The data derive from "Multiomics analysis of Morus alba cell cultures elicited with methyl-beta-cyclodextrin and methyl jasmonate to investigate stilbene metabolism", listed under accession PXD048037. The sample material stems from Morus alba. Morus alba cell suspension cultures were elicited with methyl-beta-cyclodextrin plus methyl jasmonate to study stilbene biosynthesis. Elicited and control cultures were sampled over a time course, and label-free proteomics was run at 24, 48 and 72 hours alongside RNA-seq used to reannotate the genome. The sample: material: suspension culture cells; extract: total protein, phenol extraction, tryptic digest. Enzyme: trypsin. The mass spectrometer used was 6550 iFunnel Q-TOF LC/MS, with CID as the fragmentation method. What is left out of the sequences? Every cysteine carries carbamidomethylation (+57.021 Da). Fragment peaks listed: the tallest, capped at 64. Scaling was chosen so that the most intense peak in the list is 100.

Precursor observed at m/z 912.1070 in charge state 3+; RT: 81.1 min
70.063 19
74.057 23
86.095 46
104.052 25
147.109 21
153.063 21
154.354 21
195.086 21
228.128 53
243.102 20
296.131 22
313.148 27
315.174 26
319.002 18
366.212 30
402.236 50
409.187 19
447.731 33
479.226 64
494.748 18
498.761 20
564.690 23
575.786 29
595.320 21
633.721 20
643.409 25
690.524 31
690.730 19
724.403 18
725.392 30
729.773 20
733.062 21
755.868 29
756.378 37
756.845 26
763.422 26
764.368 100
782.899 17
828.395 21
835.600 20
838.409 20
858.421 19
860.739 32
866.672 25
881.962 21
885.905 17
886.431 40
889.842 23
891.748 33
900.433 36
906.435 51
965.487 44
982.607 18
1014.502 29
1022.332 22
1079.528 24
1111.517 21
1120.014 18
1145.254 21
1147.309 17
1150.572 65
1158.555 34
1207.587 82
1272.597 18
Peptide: HTGPGILSMANAGPGTNGSQFFICTAK
Reliability: probable
Elemental formula: C118H184N34O37S2 | Calculated mass: 2733.3003 Da | Precursor error: -0.4 ppm | Matched intensity: 44% | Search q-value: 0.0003 | Neutral mass: 2733.299 Da | Order not fixed by the main ion series: H1-G3, P4-S8, P14-T16, G18-S19, Q20-I23, C24-K27
Matched peaks: y14²⁺ = 764.368, b13 = 1207.587, b12 = 1150.572, y4 = 479.226, parent-NH3³⁺ = 906.435, immonium L/I = 86.095, b10 = 965.487, y10 = 1158.555, b9²⁺ = 447.731, b12²⁺ = 575.786, y14-NH3²⁺ = 755.868, y8 = 1014.502, TGPG internal = 313.148, b8 = 763.422, immonium M = 104.052, b11 = 1079.528, b3 = 296.131, y16²⁺ = 828.395, y8-H2O²⁺ = 498.761, immonium P = 70.063, y11 = 1272.597, b23-NH3²⁺ = 1120.014